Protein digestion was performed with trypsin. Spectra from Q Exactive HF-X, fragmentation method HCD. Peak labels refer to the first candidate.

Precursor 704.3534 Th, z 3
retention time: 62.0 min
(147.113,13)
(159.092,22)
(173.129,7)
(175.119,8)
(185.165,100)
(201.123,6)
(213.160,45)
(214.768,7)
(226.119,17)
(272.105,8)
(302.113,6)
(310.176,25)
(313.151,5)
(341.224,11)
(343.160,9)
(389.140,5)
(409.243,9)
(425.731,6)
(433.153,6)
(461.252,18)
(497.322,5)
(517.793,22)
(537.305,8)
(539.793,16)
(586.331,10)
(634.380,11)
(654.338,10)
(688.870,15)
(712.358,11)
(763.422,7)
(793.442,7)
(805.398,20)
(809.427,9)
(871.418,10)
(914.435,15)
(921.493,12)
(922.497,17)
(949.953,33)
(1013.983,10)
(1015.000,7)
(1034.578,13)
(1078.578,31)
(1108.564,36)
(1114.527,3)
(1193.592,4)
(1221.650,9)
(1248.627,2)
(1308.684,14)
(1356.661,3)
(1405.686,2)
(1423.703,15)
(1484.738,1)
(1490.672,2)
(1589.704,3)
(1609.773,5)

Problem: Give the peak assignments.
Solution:
147.11 y1
159.09 W immonium
173.13 int. SL-CO
185.17 a2
201.12 int. SL
213.16 b2
302.11 int. WD
310.18 y2
409.24 y3
433.15 int. MWD
537.31 y4
712.36 y12²⁺
805.40 y13²⁺
914.44 y15²⁺
922.50 y7
949.95 y16²⁺
1108.56 y9
1221.65 y10
1308.68 y11
1405.69 y12-H2O
1423.70 y12
1609.77 y13

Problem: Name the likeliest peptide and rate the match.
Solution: IVASMWDSLGEEQKQVYK, probability 99%
Another precursor seems to contribute: KPGYHAPVALLNDIPQSTEQYDPFAEHRPPK, 5+, precursor 703.96. Ions: y4 497.32, y5 634.38, b6 654.34, y6 763.42, b9 921.49, b10 1034.58, y9 1078.58, y12 1484.74